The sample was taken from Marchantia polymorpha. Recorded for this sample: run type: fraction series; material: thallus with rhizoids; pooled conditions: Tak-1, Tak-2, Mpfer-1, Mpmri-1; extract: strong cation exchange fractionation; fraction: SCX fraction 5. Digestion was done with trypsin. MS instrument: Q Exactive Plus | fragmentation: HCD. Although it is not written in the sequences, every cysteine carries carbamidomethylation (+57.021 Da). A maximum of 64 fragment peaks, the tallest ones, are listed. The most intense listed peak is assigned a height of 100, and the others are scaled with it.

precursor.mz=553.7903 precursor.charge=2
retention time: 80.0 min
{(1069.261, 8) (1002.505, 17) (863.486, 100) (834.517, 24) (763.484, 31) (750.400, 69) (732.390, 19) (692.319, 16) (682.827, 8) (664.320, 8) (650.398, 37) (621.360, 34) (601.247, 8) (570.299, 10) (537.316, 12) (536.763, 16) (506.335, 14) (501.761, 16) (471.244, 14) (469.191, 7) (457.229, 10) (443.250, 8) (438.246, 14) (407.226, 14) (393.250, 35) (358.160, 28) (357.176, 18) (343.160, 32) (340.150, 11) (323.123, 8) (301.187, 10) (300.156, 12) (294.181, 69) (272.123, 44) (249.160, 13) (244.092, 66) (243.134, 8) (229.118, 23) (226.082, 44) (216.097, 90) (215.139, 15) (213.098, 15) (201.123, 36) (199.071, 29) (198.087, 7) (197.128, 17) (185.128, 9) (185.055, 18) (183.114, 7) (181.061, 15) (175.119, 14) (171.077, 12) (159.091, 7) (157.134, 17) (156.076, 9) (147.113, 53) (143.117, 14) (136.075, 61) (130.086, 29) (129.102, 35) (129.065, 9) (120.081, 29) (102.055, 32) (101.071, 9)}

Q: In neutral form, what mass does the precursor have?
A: It comes to 1105.566 Da, via (m/z − 1.00728) × 2.

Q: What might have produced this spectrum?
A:
1. NELEDIVFK [99%]

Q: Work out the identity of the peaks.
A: 102.055 = imm E | 120.081 = imm F | 129.102 = y1-H2O+ | 130.086 = y1-NH3+ | 147.113 = y1+ | 201.123 = int DI-CO | 215.139 = int EL-CO | 216.097 = a2+ | 226.082 = b2-H2O+ | 229.118 = int DI | 243.134 = int EL | 244.092 = b2+ | 294.181 = y2+ | 340.150 = b3-NH3+ | 357.176 = b3+ | 358.160 = int LED | 393.250 = y3+ | 457.229 = int EDIV | 469.191 = b4-NH3+ | 471.244 = int LEDI | 506.335 = y4+ | 601.247 = b5+ | 621.360 = y5+ | 732.390 = y6-H2O+ | 750.400 = y6+ | 863.486 = y7+

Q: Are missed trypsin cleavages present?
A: Zero.